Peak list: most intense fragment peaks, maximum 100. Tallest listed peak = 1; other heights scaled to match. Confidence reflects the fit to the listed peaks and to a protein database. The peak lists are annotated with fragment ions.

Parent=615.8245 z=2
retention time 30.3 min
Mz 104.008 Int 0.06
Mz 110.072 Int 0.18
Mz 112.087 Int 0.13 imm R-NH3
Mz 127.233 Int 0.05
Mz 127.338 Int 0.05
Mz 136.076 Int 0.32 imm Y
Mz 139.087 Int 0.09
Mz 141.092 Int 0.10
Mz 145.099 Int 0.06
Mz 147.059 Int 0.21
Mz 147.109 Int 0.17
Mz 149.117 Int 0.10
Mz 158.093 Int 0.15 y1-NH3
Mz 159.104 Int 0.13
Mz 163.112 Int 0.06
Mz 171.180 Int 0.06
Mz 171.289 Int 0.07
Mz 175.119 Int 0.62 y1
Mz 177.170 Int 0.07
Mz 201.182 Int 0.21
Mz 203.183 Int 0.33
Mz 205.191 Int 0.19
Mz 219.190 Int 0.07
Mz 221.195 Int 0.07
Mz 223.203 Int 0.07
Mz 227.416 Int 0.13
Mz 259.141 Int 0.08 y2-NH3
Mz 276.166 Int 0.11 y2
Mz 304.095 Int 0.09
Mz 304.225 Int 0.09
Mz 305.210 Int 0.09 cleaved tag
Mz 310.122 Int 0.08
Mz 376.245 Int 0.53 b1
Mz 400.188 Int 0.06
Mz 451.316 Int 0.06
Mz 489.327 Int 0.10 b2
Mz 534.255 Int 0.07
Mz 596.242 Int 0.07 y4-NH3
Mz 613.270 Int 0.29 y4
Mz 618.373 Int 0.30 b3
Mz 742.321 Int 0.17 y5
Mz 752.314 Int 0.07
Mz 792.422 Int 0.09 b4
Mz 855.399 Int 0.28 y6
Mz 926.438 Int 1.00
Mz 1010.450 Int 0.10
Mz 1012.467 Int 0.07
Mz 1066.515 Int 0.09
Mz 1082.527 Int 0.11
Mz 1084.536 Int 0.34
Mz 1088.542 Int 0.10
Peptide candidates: {"(itraq8)-AIEC(pam)YTR": 0.90}
PTMs: an iTRAQ 8-plex tag on the N-terminus and propionamide on C4
Chemical formula: C46[13C]7H87N14[15N]O16S
Theoretical neutral mass: 1229.6381 Da
Precursor error: -3.0 ppm
Matched intensity: 41%
Bond coverage: 6 of 6
Measured neutral mass: 1229.634 Da
Order not fixed by the main ion series: none

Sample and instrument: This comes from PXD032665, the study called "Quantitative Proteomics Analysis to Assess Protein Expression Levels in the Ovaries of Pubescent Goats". Sample from Capra hircus. Sample details: strain: Anhui white goat; material: ovary; itraq mix: prepubertal and pubertal ovaries. Protein digestion was performed with trypsin. Instrument for these spectra: Q Exactive HF.